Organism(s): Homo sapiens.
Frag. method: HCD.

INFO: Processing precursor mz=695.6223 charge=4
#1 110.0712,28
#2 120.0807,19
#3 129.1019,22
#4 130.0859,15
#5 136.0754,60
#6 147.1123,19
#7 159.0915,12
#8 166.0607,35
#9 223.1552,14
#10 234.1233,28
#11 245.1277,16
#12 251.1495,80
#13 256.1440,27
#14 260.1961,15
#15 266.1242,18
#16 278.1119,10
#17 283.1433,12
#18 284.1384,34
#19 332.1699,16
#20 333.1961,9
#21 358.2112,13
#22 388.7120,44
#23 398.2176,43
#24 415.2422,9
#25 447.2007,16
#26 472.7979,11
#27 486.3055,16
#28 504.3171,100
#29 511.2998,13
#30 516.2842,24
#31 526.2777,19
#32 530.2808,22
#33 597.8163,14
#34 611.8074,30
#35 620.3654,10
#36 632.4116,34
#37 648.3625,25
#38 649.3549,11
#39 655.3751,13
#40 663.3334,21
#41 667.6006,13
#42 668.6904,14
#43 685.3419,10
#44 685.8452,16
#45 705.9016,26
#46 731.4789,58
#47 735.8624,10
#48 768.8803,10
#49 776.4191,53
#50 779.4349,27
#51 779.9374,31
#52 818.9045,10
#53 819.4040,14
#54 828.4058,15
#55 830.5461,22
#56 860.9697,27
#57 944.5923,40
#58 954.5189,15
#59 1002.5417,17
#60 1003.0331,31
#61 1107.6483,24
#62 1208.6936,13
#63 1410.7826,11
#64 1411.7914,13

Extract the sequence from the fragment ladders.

For precursor m/z 695.6223 and charge 4+: neutral mass 2778.460 Da.

We read the y series from the C-terminus, starting from water plus a proton (19.018):
y1 147.1123: +128.0945 = K
y2 260.1961: +113.0838 = L/I
y4 504.3171: +244.1210 = a gap consistent with F + P, or L/I + M
y5 632.4116: +128.0945 = K
y6 731.4789: +99.0673 = V
y7 830.5461: +99.0672 = V
y8 944.5923: +114.0462 = N
y9 1107.6483: +163.0560 = Y
y10 1208.6936: +101.0453 = T
y12 1410.7826: +202.0890 = a gap consistent with A + M, or T + T
Going from the last y ion to the whole peptide (MH+): 1368.68 = an unresolved gap

Starting from a proton (1.007), the b series reads from the N-terminus:
b2 251.1495: +250.1422 = a gap consistent with H + L/I
b3 398.2176: +147.0681 = F
b4 511.2998: +113.0822 = L/I
b5 648.3625: +137.0627 = H
b6 776.4191: +128.0566 = Q

b 776.4191 plus y 1410.7826 differs from the neutral mass plus two protons by 593.27 = an unresolved gap

These steps get as far as [250.1422 Da]FLHQ[593.27 Da][202.0890 Da]TYNVVK[244.1210 Da]LK, leaving the gaps open. Mass does not tell L from I, so L stands for either.

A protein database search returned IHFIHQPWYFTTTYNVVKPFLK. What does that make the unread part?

IH weighs 250.143, for the gap of 250.1422.
PWYF weighs 593.264, for the gap of 593.27.
TT weighs 202.095, for the gap of 202.0890.
PF weighs 244.121, for the gap of 244.1210.
The peptide's calculated mass is 2778.469 Da.

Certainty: firm
Peak assignments: 147.1123: y1, 260.1961: y2, 504.3171: y4, 632.4116: y5, 731.4789: y6, 830.5461: y7, 944.5923: y8, 472.7979: y8 2+, 1107.6483: y9, 1208.6936: y10, 655.3751: y11 2+, 1410.7826: y12, 705.9016: y12 2+, 779.4349: y13 2+, 860.9697: y14 2+, 1002.5417: y16 2+, 668.6904: y16 3+, 251.1495: b2, 398.2176: b3, 511.2998: b4, 648.3625: b5, 776.4191: b6, 388.7120: b6 2+, 530.2808: b8 2+, 611.8074: b9 2+, 685.3419: b10 2+, 735.8624: b11 2+, 129.1019: y1-H2O, 130.0859: y1-NH3, 486.3055: y4-H2O, 828.4058: b13-NH3 2+, 223.1552: a2, 620.3654: a5, 245.1277: internal-PF, 256.1440: internal-PW-CO, 266.1242: internal-HQ, 278.1119: internal-YN, 284.1384: internal-PW, 358.2112: internal-PFL, 447.2007: internal-PWY, 526.2777: internal-FIHQ, 110.0712: imm(H), 120.0807: imm(F), 136.0754: imm(Y), 159.0915: imm(W), 685.8452: b10 2+ isotope, 779.9374: y13 2+ isotope, 1411.7914: y12 isotope